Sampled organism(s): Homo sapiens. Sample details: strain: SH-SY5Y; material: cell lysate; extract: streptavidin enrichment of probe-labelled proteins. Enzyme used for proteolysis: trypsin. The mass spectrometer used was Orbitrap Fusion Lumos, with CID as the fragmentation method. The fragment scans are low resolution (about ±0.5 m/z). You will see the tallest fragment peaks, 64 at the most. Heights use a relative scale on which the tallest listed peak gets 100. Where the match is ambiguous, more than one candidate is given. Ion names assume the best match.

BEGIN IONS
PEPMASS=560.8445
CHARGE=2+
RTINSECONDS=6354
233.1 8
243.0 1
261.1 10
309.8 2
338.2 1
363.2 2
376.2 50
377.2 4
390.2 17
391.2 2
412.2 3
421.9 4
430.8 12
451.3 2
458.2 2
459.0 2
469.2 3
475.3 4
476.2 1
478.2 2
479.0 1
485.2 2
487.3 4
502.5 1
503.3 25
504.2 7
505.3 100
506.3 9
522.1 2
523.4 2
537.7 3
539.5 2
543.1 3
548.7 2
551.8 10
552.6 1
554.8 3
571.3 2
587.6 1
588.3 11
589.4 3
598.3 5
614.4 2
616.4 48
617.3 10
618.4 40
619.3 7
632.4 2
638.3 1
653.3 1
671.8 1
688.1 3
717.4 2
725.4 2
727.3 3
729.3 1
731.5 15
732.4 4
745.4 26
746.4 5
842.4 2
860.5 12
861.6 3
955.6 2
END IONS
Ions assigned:
376.2 y(1)
505.3 y(2)
618.4 y(3)
731.5 y(4)
860.5 y(5)
430.8 y(5)++
261.1 b(2)
390.2 b(3)
503.3 b(4)
616.4 b(5)
745.4 b(6)
487.3 y(2)-H2O
598.3 b(5)-H2O
233.1 a(2)
475.3 a(4)
588.3 a(5)
717.4 a(6)
551.8 precursor-H2O++
377.2 y(1) 13C
391.2 b(3) 13C
504.2 b(4) 13C
506.3 y(2) 13C
617.3 b(5) 13C
619.3 y(3) 13C
732.4 y(4) 13C
746.4 b(6) 13C
861.6 y(5) 13C
Proposed sequence: LFELLEK(tmt) (toss-up); or IFEILEK(tmt) (toss-up)
Mass alone cannot separate the I and L versions.